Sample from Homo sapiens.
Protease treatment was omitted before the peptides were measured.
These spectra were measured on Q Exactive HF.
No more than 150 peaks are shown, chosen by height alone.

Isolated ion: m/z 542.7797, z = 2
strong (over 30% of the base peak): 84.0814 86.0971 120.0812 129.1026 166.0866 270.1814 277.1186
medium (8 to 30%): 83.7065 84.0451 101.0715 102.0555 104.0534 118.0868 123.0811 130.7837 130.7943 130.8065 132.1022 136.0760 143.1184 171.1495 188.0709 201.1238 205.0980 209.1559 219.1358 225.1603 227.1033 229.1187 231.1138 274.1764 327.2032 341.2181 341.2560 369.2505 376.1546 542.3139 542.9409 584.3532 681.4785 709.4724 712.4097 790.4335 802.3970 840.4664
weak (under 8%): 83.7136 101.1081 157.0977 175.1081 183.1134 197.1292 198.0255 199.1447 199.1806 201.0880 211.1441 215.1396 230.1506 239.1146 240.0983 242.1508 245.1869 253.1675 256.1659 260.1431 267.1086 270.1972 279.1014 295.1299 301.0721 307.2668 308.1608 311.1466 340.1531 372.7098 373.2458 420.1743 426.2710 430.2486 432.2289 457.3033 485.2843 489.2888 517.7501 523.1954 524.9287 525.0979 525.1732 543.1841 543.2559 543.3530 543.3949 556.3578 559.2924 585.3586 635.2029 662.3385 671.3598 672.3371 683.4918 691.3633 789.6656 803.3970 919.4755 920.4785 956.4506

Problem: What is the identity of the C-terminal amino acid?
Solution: The residue is phenylalanine (F).

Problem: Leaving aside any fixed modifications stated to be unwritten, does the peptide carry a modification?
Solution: No modification to report.

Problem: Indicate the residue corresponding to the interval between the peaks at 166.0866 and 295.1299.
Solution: Delta = 129.0433; match: glutamate (E) (residue mass 129.0426).

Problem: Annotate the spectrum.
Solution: y(1) +F = 166.0866 | y(2) +E = 295.1299 | b(2) +KT = 230.1506 | b(4) +MK = 489.2888 | b(6) +AM = 691.3633 | b(7) +V = 790.4335 | b(8) +E = 919.4755 | y(2)-H2O = 277.1186 | a(1) = 101.1081 | immonium E-H2O = 84.0451 | immonium K-NH3 = 84.0814 | immonium E = 102.0555 | immonium M = 104.0534 | immonium F = 120.0812 | b(8) 13C = 920.4785

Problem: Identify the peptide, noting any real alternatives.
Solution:
1. KTMKAMVEF	0.99